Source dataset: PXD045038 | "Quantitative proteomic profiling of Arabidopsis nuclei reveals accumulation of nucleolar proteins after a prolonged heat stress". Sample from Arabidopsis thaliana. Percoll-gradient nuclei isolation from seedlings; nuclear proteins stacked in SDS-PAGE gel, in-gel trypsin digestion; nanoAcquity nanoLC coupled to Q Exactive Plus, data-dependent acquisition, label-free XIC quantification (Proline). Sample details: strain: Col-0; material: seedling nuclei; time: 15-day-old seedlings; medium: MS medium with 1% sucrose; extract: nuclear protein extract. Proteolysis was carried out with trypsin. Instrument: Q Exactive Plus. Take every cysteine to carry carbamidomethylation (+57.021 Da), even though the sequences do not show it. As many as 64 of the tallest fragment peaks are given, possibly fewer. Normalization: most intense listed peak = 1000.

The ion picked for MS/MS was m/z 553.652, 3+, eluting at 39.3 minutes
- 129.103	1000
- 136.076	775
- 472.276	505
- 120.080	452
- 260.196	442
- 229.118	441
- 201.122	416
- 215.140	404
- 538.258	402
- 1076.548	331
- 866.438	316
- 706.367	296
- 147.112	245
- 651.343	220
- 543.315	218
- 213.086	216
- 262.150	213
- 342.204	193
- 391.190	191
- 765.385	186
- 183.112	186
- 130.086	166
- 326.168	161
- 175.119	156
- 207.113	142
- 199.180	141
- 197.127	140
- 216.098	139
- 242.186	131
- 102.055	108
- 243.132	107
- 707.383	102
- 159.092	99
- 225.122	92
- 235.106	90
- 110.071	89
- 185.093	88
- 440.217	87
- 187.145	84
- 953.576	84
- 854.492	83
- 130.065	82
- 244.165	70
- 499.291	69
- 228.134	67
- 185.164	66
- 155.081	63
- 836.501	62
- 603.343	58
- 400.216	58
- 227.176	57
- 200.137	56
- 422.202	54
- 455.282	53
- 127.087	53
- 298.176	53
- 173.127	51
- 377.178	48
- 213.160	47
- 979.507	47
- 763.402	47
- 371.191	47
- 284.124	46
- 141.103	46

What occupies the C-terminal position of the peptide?
Lysine, K.

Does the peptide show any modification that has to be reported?
Negative.

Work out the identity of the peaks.
147.112: y1 +K | 260.196: y2 +I | 472.276: y4 +PD | 543.315: y5 +A | 706.367: y6 +Y | 979.507: y9 +SSV | 1076.548: y10 +P | 229.118: b2 +LD | 342.204: b3 +L | 455.282: b4 +I | 854.492: b8 | 953.576: b9 +V | 129.103: y1-H2O | 130.086: y1-NH3 | 242.186: y2-H2O | 836.501: b8-H2O | 201.122: a2 | 284.124: int(APD) | 326.168: int(PDI) | 371.191: int(PSSV) | 400.216: int(KPSS) | 136.076: imm. Y

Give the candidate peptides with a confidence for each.
LDLIKPSSVYAPDIK
ID confidence: 0.99

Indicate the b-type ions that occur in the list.
b2, b3, b4, b8 and b9.

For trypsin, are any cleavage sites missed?
No.